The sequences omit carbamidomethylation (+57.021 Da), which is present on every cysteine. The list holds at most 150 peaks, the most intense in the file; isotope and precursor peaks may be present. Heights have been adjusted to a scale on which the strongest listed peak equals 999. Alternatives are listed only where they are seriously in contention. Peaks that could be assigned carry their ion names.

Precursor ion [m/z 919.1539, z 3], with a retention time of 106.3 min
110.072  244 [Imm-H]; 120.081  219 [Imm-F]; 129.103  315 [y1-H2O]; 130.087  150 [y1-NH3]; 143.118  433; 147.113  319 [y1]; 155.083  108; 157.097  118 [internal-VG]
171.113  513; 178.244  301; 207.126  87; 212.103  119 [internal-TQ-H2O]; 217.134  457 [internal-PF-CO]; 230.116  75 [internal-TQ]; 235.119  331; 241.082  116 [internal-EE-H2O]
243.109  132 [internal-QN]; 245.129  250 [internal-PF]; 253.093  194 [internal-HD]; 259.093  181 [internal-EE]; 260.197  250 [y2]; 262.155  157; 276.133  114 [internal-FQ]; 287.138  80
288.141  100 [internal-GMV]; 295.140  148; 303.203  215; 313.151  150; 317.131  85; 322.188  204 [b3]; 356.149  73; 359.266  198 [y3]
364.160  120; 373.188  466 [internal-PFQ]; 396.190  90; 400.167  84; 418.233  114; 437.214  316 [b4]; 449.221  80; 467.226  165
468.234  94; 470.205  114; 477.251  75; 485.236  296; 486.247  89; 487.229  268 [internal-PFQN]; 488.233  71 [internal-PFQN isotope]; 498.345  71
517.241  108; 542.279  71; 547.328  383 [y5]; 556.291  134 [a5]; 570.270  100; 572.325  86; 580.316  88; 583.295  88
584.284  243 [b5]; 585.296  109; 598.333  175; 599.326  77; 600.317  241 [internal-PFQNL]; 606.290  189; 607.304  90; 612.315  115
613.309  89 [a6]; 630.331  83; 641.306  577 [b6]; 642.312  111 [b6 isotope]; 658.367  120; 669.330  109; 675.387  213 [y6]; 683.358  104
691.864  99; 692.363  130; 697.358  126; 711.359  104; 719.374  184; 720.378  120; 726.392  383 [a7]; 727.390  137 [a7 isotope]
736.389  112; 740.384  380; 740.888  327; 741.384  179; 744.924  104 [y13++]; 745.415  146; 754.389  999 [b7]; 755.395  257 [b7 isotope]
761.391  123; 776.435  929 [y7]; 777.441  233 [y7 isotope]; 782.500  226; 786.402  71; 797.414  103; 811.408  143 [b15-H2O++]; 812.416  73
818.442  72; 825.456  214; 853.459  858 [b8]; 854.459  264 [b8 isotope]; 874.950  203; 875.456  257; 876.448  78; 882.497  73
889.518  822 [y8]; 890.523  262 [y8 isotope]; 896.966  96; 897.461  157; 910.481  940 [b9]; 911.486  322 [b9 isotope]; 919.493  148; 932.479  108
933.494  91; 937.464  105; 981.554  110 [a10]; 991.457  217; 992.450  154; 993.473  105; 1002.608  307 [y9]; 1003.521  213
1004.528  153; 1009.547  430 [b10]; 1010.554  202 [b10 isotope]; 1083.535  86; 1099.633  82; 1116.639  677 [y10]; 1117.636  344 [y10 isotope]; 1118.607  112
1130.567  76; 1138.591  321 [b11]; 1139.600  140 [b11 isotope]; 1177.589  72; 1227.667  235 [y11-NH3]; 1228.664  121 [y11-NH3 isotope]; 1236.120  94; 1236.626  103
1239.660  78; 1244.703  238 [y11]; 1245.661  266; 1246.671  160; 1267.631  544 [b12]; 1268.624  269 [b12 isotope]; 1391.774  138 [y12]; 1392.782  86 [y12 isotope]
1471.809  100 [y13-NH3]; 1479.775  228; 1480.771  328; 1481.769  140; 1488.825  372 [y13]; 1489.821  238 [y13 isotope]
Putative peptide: ALHDFGLVGVEEPFQNLLTQGMVLK (almost certain)
Modifications: none
Molecular formula: C126H199N31O36S
Mass error: -0.6 ppm
Share of listed intensity explained: 59%
Cleavages seen: 21 of 24
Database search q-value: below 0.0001
Neutral mass: 2754.440 Da
Residues whose order the peaks leave open: A1-H3, G21-M22
Apparently also in the isolation window: AVLPGGTTAIFMDPHEIANVLGMDGVK (3+, m/z 918.48): 171.113 -> b2, 303.203 -> y3, 418.233 -> y4, 606.290 -> y6, 719.374 -> y7, 818.442 -> y8, 1003.521 -> y10

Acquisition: Sample source (organism): Moorella thermoacetica ATCC 39073. Sample details: strain: ATCC 39073. The proteins had been digested by trypsin. Which instrument and fragmentation? Orbitrap Fusion Lumos and HCD.